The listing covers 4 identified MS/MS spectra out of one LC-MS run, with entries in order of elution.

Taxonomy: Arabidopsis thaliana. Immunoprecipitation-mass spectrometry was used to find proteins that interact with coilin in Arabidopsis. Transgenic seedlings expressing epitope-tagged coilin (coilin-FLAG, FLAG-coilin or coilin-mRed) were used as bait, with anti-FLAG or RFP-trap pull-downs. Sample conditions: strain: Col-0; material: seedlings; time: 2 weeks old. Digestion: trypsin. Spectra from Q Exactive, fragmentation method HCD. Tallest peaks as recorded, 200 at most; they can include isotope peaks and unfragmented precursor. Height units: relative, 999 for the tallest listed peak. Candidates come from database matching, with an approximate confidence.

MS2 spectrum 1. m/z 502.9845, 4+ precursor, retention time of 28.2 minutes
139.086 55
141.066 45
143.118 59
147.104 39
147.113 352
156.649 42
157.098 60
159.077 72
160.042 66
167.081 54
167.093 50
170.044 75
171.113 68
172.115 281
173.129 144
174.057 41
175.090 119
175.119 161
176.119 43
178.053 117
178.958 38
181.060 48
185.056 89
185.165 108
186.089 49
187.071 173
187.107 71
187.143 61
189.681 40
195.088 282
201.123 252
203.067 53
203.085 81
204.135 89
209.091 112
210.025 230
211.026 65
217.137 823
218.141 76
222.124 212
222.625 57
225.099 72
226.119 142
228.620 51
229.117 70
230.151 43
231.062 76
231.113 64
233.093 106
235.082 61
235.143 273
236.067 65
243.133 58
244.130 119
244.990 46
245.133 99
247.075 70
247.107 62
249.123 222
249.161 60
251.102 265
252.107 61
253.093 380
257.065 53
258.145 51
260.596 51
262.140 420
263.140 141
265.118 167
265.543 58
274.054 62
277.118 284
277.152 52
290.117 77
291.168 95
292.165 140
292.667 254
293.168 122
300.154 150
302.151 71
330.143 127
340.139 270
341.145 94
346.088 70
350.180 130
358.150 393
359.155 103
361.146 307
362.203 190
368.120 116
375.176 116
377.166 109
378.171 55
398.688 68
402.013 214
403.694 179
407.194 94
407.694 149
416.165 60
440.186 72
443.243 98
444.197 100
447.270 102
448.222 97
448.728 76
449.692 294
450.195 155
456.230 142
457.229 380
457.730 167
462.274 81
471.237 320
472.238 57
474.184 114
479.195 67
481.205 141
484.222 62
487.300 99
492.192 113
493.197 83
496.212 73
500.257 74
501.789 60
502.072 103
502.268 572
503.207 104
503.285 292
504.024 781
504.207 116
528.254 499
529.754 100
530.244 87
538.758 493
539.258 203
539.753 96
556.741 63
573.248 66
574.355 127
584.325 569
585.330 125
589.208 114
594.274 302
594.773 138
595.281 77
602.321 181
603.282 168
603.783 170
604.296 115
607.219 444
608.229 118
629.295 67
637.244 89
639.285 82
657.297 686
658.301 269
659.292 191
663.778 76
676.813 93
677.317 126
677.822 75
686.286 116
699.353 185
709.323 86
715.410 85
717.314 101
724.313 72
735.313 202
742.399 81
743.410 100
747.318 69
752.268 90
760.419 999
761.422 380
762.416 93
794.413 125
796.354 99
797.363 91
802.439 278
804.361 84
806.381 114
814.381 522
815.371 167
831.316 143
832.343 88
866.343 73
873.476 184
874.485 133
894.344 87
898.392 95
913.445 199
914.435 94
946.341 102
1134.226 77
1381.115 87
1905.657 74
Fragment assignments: {"147.113": "y1", "167.093": "a2", "187.107": "y2-NH3", "195.088": "b2", "204.135": "y2", "291.168": "y3", "292.667": "y5++", "293.168": "y5++ 13C", "300.154": "internal IGE", "340.139": "b3-H2O", "341.145": "b3-H2O 13C", "350.180": "y6++", "358.150": "b3", "359.155": "b3 13C", "368.120": "internal DDH", "398.688": "y7-H2O++", "407.694": "y7++", "443.243": "a4", "447.270": "y4", "448.222": "y8-H2O++", "448.728": "y8-H2O++ 13C", "457.229": "y8++", "457.730": "y8++ 13C", "471.237": "b4", "472.238": "b4 13C", "528.254": "b5", "529.754": "y9-H2O++", "530.244": "y9-NH3++", "538.758": "y9++", "539.258": "y9++ 13C", "584.325": "y5", "585.330": "y5 13C", "594.274": "y10-H2O++", "594.773": "y10-H2O++ 13C", "595.281": "y10-H2O++ 13C2", "603.282": "y10++", "603.783": "y10++ 13C", "639.285": "b6-H2O", "657.297": "b6", "658.301": "b6 13C", "676.813": "y11++", "677.317": "y11++ 13C", "677.822": "y11++ 13C2", "699.353": "y6", "804.361": "b7", "814.381": "y7", "913.445": "y8"}
Potential peptides:
* HGYIGEFEYVDDHRSGK - very strong, 99%
Modified residues: none
Theoretical neutral mass: 2007.9075 Da
Intensity explained: 32%
Bonds covered: 15 of 16
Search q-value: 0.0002
Residues whose order the peaks leave open: H1-G2

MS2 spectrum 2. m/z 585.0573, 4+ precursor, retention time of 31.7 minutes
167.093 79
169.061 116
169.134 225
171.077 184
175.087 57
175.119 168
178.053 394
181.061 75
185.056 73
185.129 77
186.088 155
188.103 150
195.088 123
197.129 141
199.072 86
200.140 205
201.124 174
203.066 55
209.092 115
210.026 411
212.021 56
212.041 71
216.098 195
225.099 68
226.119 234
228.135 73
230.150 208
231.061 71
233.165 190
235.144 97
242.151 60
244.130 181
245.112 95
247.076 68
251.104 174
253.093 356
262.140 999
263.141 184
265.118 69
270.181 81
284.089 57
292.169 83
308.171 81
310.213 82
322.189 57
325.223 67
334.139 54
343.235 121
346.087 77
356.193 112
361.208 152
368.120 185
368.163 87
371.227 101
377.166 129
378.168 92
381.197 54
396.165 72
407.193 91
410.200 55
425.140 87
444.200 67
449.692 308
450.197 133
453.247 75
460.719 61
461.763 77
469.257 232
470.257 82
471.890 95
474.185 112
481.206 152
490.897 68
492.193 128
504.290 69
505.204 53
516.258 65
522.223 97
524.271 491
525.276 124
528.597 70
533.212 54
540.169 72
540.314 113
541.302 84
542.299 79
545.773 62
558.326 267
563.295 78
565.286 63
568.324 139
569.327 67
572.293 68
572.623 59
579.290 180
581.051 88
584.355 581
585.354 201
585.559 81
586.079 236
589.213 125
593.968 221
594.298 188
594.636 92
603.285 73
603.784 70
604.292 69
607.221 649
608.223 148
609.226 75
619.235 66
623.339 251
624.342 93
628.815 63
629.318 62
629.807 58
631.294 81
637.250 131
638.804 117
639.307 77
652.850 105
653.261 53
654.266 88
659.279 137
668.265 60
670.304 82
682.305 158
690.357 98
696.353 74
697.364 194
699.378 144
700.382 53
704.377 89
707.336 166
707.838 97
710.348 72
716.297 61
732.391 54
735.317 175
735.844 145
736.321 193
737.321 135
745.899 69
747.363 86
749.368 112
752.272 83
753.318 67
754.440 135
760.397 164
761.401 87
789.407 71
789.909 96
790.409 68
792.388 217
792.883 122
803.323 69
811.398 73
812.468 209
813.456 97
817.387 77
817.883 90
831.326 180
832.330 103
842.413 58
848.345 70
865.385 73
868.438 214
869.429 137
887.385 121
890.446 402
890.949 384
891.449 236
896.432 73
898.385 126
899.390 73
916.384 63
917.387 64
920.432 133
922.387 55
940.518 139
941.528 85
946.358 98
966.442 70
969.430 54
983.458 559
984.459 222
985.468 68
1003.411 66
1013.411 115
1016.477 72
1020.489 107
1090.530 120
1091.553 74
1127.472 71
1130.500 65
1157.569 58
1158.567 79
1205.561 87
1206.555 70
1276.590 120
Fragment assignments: {"188.103": "a2", "199.072": "b2-NH3", "216.098": "b2", "244.130": "y2-H2O", "245.112": "y2-NH3", "262.140": "y2", "263.141": "y2 13C", "270.181": "internal VLG", "308.171": "internal LGH", "310.213": "internal IPV", "325.223": "internal TKI-H2O", "343.235": "internal TKI", "361.208": "y3", "378.168": "internal YVD", "460.719": "y7++", "471.890": "y12+++", "490.897": "y13+++", "504.290": "internal PVLGH", "524.271": "y4", "525.276": "y4 13C", "528.597": "y14+++", "540.314": "b5-H2O", "541.302": "b5-NH3", "545.773": "y9++", "558.326": "b5", "572.293": "b16+++", "572.623": "b16+++ 13C", "593.968": "y16+++", "594.298": "y16+++ 13C", "594.636": "y16+++ 13C2", "603.285": "y10++", "603.784": "y10++ 13C", "604.292": "y10++ 13C2", "623.339": "y5", "624.342": "y5 13C", "638.804": "y11++", "639.307": "y11++ 13C", "652.850": "b13++", "707.336": "y12++", "707.838": "y12++ 13C", "735.844": "y13++", "754.440": "b7", "760.397": "y6", "761.401": "y6 13C", "789.407": "b15++", "789.909": "b15++ 13C", "790.409": "b15++ 13C2", "792.388": "y14++", "792.883": "y14++ 13C", "890.446": "y16++", "890.949": "y16++ 13C", "891.449": "y16++ 13C2", "920.432": "y7", "1016.477": "y8-NH3", "1090.530": "y9", "1205.561": "y10", "1206.555": "y10 13C", "1276.590": "y11"}
Potential peptides:
* NTTKIPVLGHADGIC(+57.02)HVYVDK - very strong, 99%
Modified residues: carbamidomethylation on C15
Theoretical neutral mass: 2336.1947 Da
Intensity explained: 33%
Bonds covered: 15 of 20
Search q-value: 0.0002
Residues whose order the peaks leave open: N1-T2, T3-I5, P6-V7, D20-K21

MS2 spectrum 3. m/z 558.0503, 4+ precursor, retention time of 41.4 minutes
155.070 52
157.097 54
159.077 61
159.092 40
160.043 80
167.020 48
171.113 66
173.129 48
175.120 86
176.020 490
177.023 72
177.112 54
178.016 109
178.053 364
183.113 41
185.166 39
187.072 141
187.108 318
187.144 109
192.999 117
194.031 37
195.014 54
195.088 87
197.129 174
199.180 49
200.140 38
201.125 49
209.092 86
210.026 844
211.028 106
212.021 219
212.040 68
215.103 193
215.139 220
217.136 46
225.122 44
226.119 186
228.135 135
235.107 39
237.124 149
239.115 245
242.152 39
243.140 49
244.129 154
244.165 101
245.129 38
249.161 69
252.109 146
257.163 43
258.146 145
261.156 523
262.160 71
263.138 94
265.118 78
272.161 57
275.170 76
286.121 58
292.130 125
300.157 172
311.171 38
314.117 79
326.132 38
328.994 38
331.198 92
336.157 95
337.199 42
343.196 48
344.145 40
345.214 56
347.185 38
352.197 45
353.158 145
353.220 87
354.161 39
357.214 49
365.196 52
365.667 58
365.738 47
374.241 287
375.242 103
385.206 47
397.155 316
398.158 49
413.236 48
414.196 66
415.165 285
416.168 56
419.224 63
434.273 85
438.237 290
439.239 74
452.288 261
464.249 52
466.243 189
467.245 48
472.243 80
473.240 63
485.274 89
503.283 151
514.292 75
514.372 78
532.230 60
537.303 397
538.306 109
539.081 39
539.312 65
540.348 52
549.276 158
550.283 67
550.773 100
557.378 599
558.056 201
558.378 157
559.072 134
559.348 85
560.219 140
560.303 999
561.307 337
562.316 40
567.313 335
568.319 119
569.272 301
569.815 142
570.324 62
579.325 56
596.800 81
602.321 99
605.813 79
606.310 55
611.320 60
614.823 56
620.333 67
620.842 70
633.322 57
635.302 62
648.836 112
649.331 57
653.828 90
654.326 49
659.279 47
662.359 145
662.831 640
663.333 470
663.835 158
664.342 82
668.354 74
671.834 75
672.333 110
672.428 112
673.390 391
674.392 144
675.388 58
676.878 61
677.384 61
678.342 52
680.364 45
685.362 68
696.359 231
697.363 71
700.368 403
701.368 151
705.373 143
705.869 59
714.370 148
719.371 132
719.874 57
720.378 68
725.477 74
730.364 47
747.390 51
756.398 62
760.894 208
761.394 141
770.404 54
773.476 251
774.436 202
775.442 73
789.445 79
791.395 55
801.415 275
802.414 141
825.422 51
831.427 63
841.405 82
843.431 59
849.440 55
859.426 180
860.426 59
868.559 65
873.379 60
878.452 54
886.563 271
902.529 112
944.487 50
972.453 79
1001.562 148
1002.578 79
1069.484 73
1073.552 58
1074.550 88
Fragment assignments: {"177.112": "b3-H2O++", "215.139": "a2", "225.122": "b2-H2O", "243.140": "y4-H2O++", "244.129": "y2-NH3", "261.156": "y2", "262.160": "y2 13C", "272.161": "internal TLG", "300.157": "internal LGE", "326.132": "internal VDE-H2O", "337.199": "y6++", "343.196": "internal KVD", "344.145": "internal VDE", "352.197": "internal ITH", "353.158": "internal THN", "353.220": "b3-H2O", "354.161": "internal THN 13C", "357.214": "y3-NH3", "365.196": "internal HNL", "374.241": "y3", "375.242": "y3 13C", "414.196": "internal GEIN", "452.288": "b4-H2O", "466.243": "internal ITHN", "467.245": "internal ITHN 13C", "472.243": "internal KVDE", "485.274": "y4-H2O", "503.283": "y4", "560.303": "y5", "561.307": "y5 13C", "562.316": "y5 13C2", "567.313": "b5-H2O", "568.319": "b5-H2O 13C", "569.815": "y10++", "605.813": "b10-H2O++", "606.310": "b10-H2O++ 13C", "614.823": "b10++", "620.333": "y11++", "662.831": "b11-H2O++", "663.333": "b11-H2O++ 13C", "663.835": "b11-H2O++ 13C2", "664.342": "b11-H2O++ 13C3", "671.834": "b11++", "672.333": "b11++ 13C", "673.390": "y6", "674.392": "y6 13C", "676.878": "y12++", "677.384": "y12++ 13C", "696.359": "b6-H2O", "697.363": "b6-H2O 13C", "714.370": "b6", "719.371": "b12-H2O++", "719.874": "b12-H2O++ 13C", "720.378": "b12-H2O++ 13C2", "774.436": "y7", "775.442": "y7 13C", "859.426": "b7-H2O", "860.426": "b7-H2O 13C", "1001.562": "y9", "1073.552": "b9-H2O", "1074.550": "b9-NH3"}
Potential peptides:
* EIKVDEYITHNLTLGEINK - very strong, 99%
Modified residues: none
Theoretical neutral mass: 2228.1689 Da
Intensity explained: 37%
Bonds covered: 12 of 18
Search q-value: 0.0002
Residues whose order the peaks leave open: E1-E6, N18-K19

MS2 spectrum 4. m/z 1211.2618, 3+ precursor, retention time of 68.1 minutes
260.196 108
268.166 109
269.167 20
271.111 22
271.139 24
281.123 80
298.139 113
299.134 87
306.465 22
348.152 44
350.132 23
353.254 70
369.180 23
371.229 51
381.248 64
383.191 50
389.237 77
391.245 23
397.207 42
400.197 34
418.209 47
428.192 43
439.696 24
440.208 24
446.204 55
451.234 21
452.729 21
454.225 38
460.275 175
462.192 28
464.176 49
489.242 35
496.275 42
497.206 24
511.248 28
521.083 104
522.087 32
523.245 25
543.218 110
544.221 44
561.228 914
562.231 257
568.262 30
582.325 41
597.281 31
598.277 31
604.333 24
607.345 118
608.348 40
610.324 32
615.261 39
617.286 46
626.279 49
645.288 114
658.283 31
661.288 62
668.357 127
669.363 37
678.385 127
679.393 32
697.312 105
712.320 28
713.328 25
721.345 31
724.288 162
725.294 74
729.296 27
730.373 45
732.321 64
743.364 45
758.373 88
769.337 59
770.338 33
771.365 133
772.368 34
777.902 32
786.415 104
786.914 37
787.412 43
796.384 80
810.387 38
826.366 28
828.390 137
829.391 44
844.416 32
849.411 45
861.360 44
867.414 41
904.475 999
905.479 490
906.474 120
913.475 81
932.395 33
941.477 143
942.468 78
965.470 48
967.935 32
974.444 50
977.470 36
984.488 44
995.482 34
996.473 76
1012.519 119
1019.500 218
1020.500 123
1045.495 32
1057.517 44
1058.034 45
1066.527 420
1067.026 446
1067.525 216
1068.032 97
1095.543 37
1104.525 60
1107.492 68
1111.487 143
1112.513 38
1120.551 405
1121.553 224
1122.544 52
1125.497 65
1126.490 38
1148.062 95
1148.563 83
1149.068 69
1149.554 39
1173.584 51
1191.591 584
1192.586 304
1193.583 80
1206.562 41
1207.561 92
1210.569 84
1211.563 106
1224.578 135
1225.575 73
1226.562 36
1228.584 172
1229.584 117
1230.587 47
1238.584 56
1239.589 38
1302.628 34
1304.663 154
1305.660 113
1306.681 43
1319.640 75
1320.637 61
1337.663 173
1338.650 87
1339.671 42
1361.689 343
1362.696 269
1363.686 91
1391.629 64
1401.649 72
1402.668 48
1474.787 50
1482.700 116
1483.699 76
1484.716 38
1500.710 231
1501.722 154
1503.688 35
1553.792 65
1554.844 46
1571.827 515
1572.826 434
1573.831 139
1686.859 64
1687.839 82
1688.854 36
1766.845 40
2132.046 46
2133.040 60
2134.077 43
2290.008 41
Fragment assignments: {"260.196": "y2", "268.166": "internal GPL", "269.167": "internal GPL 13C", "298.139": "internal PEA", "299.134": "internal PGGS", "348.152": "internal EAF", "350.132": "internal SFD", "371.229": "y3-H2O", "381.248": "internal PLGL", "383.191": "internal DGPL", "389.237": "y3", "397.207": "internal PLGE", "446.204": "internal PGGSF", "460.275": "y4", "561.228": "internal PGGSFD", "562.231": "internal PGGSFD 13C", "582.325": "a7", "607.345": "y5", "608.348": "y5 13C", "610.324": "b7", "645.288": "internal PEAFAE", "678.385": "y6", "679.393": "y6 13C", "777.902": "y15-NH3++", "786.415": "y15++", "786.914": "y15++ 13C", "787.412": "y15++ 13C2", "796.384": "b9", "849.411": "b10-H2O", "867.414": "b10", "904.475": "y8", "905.479": "y8 13C", "906.474": "y8 13C2", "996.473": "b11", "1019.500": "y9", "1020.500": "y9 13C", "1057.517": "y21-H2O++", "1066.527": "y21++", "1067.026": "y21++ 13C", "1067.525": "y21++ 13C2", "1068.032": "y21++ 13C3", "1111.487": "b12", "1120.551": "y10", "1121.553": "y10 13C", "1148.062": "y22++", "1148.563": "y22++ 13C", "1149.068": "y22++ 13C2", "1173.584": "y11-H2O", "1191.591": "y11", "1192.586": "y11 13C", "1193.583": "y11 13C2", "1206.562": "b13-H2O", "1224.578": "b13", "1225.575": "b13 13C", "1304.663": "y12", "1305.660": "y12 13C", "1319.640": "b14-H2O", "1320.637": "b14-H2O 13C", "1337.663": "b14", "1361.689": "y13", "1362.696": "y13 13C", "1474.787": "y14", "1482.700": "b15-H2O", "1483.699": "b15-H2O 13C", "1500.710": "b15", "1501.722": "b15 13C", "1571.827": "y15", "1572.826": "y15 13C", "1573.831": "y15 13C2", "1686.859": "y16", "1766.845": "y35++", "2132.046": "y21", "2133.040": "y21 13C"}
Potential peptides:
* VAGDGPLGEAEDLLYPGGSFDPLGLATDPEAFAELK - very strong, 99%
Modified residues: none
Theoretical neutral mass: 3630.7617 Da
Intensity explained: 68%
Bonds covered: 23 of 35
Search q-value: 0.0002
Residues whose order the peaks leave open: A2-L7, G8-E9, P16-F20, P29-E30, L35-K36